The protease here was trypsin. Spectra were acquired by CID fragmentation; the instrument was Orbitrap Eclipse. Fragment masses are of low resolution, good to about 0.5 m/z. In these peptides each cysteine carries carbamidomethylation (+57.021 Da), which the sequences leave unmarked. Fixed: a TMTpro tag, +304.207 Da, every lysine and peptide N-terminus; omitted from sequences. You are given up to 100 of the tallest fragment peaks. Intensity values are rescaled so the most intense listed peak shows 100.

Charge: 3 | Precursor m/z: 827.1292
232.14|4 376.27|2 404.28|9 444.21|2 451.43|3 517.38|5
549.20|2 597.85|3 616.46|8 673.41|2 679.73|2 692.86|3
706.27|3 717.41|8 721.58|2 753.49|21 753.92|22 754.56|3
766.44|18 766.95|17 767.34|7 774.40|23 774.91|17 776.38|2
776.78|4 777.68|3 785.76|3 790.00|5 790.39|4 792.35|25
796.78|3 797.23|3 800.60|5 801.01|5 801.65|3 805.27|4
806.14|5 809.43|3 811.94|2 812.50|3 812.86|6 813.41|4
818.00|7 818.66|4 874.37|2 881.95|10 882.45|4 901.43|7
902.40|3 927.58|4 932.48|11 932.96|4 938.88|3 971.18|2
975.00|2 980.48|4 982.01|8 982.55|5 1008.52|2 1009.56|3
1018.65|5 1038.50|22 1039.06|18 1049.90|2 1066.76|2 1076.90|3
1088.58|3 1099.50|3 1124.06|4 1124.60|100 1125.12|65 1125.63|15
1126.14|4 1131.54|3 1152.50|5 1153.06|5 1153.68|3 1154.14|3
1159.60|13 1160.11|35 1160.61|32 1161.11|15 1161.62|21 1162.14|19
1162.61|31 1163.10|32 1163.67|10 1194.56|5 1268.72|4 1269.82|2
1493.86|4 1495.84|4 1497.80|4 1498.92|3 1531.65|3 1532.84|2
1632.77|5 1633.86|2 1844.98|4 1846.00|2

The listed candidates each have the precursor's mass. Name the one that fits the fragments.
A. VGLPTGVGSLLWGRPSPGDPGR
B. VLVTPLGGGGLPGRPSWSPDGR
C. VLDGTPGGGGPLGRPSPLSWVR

Option B.

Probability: 99%
Ion assignments: y2 232.14, y4 444.21, y8 901.43, y15 1495.84, y19++ 932.48, y20++ 982.01, y21++ 1038.50, b1 404.28, b2 517.38, b3 616.46, b6 927.58, b11 1268.72, b14++ 790.00, b18++ 1018.65, b20++ 1124.60, a1 376.27, y6 or b4 717.41, y18++ or b16++ 881.95, y8 iso1 902.40, b11 iso1 1269.82